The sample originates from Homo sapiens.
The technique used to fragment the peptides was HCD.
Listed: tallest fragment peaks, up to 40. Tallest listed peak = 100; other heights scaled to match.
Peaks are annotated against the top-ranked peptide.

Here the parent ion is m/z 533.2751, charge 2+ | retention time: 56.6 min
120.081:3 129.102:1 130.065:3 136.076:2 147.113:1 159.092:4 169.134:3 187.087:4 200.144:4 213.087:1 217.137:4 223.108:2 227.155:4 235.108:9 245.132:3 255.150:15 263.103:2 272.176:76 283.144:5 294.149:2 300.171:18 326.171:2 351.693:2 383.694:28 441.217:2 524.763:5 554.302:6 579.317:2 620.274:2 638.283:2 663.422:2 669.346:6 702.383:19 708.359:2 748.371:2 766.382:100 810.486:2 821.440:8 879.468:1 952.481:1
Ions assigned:
  147.11 y1 +K
  294.15 y2 +M(+15.99)
  441.22 y3 +F
  554.30 y4 +L
  766.38 y6 +PD
  383.69 y6++
  879.47 y7 +I
  300.17 b2 +WI
  129.10 y1-H2O
  702.38 y6-CH4SO
  748.37 y6-H2O
  351.69 y6-CH4SO++
  272.18 a2
  524.76 precursor-NH3++
  213.09 int. PD
  326.17 int. IPD
  620.27 int. PDLFM(+15.99)
  120.08 imm(F)
  159.09 imm(W)
Top hit: WIPDLFM(+15.99)K (confidence 0.99)
Modified residues: oxidation on M7
Error: -0.8 ppm
Cleavages seen: 6 of 7
From protein: Ribonucleoside-diphosphate reductase large subunit (RRM1, P23921)
Location: 333-340
Observed mass: 1064.536 Da
Order not shown by the fragments: P3-D4